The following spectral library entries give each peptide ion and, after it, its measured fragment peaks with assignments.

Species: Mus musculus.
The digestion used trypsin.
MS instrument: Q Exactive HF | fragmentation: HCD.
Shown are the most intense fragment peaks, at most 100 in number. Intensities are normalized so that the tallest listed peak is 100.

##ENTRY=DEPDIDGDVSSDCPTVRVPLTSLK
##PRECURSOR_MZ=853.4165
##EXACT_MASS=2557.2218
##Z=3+
m/e & Abund & label \\
101.071 & 5 &  \\
102.056 & 6 & immonium E \\
104.053 & 5 &  \\
110.072 & 10 &  \\
120.081 & 17 &  \\
129.102 & 20 & y1-H2O \\
130.086 & 15 & y1-NH3 \\
136.076 & 13 &  \\
143.081 & 5 &  \\
147.113 & 33 & y1 \\
154.050 & 4 &  \\
171.076 & 4 &  \\
171.113 & 6 &  \\
181.061 & 10 &  \\
185.092 & 19 & internal PD-CO \\
185.165 & 4 &  \\
187.144 & 17 & internal LT-CO \\
199.072 & 7 &  \\
201.124 & 10 & internal TV \\
213.087 & 100 & internal PD \\
213.109 & 6 &  \\
215.139 & 12 & internal LT \\
217.082 & 37 & a2 \\
219.081 & 8 &  \\
227.102 & 12 & internal EP \\
229.119 & 8 & internal DI \\
235.074 & 9 &  \\
237.123 & 6 &  \\
245.077 & 33 & b2 \\
260.198 & 9 & y2 \\
278.152 & 7 &  \\
288.082 & 7 & internal DGD \\
298.175 & 14 & internal PTV \\
301.337 & 22 &  \\
318.176 & 5 &  \\
326.171 & 30 & internal PDI \\
331.197 & 8 &  \\
347.230 & 9 & y3 \\
348.159 & 4 &  \\
356.145 & 19 &  \\
428.288 & 6 &  \\
439.143 & 5 & b4-H2O \\
441.197 & 43 & internal PDID \\
448.278 & 6 & y4 \\
455.215 & 10 & internal EPDI \\
457.156 & 9 & b4 \\
477.202 & 4 &  \\
491.762 & 9 &  \\
506.231 & 5 &  \\
524.230 & 5 &  \\
542.242 & 5 &  \\
567.241 & 4 &  \\
572.239 & 5 &  \\
595.233 & 8 &  \\
605.880 & 5 & y11^2 \\
613.244 & 19 & internal PDIDGD \\
657.385 & 51 & y12^2 \\
658.403 & 19 &  \\
672.307 & 5 &  \\
703.114 & 7 &  \\
712.314 & 6 &  \\
714.901 & 5 & y13^2 \\
758.415 & 14 & y14^2 \\
759.407 & 5 &  \\
766.053 & 18 &  \\
772.057 & 93 & y22^3 \\
801.929 & 55 & y15^2 \\
825.386 & 8 &  \\
829.386 & 6 &  \\
846.432 & 4 &  \\
847.430 & 5 &  \\
848.950 & 6 &  \\
849.427 & 6 &  \\
851.464 & 39 & y16^2 \\
898.484 & 4 &  \\
900.451 & 6 &  \\
908.980 & 14 & y17^2 \\
909.469 & 10 &  \\
937.488 & 63 & y18^2 \\
958.436 & 8 &  \\
985.995 & 9 & y19-H2O^2 \\
995.003 & 97 & y19^2 \\
1001.400 & 7 &  \\
1004.006 & 5 &  \\
1018.972 & 5 &  \\
1042.516 & 8 &  \\
1051.541 & 36 & y20^2 \\
1077.520 & 6 &  \\
1106.531 & 6 &  \\
1109.055 & 29 & y21^2 \\
1139.602 & 6 &  \\
1157.591 & 30 & y22^2 \\
1192.577 & 5 &  \\
1210.750 & 8 & y11 \\
1227.577 & 5 &  \\
1233.575 & 5 &  \\
1238.606 & 5 &  \\
1248.605 & 8 &  \\
1313.738 & 7 &  \\
1602.835 & 8 & y15 \\
$$$$
How sure: 99%

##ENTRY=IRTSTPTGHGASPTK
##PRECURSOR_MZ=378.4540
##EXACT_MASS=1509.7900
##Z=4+
m/e & Abund & label \\
110.072 & 20 & immonium H \\
129.102 & 38 & y1-H2O \\
130.086 & 18 & y1-NH3 \\
134.994 & 15 &  \\
147.113 & 42 & y1 \\
147.432 & 6 &  \\
171.112 & 11 &  \\
199.107 & 15 &  \\
203.120 & 39 &  \\
218.412 & 64 &  \\
220.634 & 7 & b4-H2O^2 \\
224.998 & 8 &  \\
226.948 & 9 &  \\
231.117 & 34 &  \\
240.928 & 7 &  \\
248.158 & 9 & y2 \\
253.165 & 13 & b2-NH3 \\
266.167 & 7 &  \\
270.192 & 9 & b2 \\
301.298 & 8 &  \\
301.333 & 25 &  \\
318.166 & 21 & y10^3 \\
341.495 & 6 &  \\
345.213 & 9 & y3 \\
348.524 & 12 &  \\
348.855 & 17 &  \\
349.185 & 23 & y7^2 \\
354.195 & 15 &  \\
354.530 & 59 &  \\
360.835 & 17 &  \\
364.946 & 9 &  \\
406.239 & 8 &  \\
410.282 & 8 &  \\
419.714 & 9 &  \\
428.221 & 18 & y9^2 \\
433.209 & 10 &  \\
440.264 & 15 & b4-H2O \\
458.271 & 28 & b4 \\
459.284 & 10 &  \\
467.242 & 32 &  \\
476.746 & 41 & y10^2 \\
482.767 & 21 &  \\
496.239 & 7 &  \\
502.767 & 19 &  \\
514.295 & 7 &  \\
522.280 & 15 &  \\
530.792 & 11 &  \\
531.291 & 100 &  \\
559.318 & 15 & b5 \\
560.304 & 19 & y6 \\
590.262 & 12 &  \\
608.268 & 9 &  \\
612.341 & 7 &  \\
624.264 & 7 &  \\
754.384 & 9 & y8 \\
855.441 & 9 &  \\
1058.504 & 6 &  \\
$$$$
How sure: 99%